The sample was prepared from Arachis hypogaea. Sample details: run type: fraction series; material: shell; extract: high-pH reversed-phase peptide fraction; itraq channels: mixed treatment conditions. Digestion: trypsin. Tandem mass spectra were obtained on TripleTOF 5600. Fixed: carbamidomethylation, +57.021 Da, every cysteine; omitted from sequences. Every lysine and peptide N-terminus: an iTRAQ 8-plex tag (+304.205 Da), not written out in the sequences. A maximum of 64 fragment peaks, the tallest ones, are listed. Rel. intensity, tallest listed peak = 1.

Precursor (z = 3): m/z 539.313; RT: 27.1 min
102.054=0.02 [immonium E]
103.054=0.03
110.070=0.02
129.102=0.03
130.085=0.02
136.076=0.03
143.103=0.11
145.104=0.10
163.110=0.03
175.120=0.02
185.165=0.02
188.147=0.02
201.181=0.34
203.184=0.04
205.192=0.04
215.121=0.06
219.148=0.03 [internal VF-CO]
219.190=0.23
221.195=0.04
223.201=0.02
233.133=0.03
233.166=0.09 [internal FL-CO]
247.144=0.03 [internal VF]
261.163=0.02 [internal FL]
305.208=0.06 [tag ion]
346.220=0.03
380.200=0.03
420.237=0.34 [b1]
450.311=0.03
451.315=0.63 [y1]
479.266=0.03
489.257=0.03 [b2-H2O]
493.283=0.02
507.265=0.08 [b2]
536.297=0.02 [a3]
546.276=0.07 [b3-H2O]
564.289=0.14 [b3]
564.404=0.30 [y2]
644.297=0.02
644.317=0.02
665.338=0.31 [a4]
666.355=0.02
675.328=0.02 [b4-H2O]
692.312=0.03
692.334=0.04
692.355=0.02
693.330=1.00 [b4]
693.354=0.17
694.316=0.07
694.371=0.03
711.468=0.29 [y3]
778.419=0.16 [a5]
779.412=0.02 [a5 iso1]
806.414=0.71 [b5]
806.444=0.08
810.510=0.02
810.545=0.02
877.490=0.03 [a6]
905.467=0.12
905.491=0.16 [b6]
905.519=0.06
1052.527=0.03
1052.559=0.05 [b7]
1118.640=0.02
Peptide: DSGELVFLK
Match probability: 99%
PTMs: only the fixed ones
Matched intensity: 68%
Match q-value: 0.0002
Residues the ladder does not order: none